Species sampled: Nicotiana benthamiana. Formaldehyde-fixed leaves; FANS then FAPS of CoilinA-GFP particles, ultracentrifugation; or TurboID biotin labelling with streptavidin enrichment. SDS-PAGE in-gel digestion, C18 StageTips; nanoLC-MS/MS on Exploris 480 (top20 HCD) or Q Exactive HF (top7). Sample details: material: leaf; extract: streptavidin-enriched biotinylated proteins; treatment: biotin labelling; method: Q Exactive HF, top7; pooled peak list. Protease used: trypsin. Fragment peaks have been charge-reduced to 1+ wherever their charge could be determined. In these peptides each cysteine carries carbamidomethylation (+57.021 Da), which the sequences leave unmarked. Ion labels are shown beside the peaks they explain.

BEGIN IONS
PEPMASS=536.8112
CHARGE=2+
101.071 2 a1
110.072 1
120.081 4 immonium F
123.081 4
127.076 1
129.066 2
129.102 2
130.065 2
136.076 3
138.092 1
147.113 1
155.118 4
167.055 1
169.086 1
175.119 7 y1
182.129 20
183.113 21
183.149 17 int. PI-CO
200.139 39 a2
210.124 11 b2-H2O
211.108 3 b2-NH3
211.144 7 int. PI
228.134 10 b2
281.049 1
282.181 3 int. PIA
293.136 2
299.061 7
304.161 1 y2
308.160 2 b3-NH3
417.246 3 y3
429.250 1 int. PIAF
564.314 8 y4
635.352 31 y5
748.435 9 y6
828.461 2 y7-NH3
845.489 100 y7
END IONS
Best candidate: QVPIAFLER (prob. 99%)
Modifications: none; Chemical formula: C50H81N13O13; Monoisotopic mass: 1071.6077 Da; Mass error: +0.2 ppm; Share of listed intensity explained: 78%; Cleavages seen: 7 of 8; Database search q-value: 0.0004; Observed mass: 1071.608 Da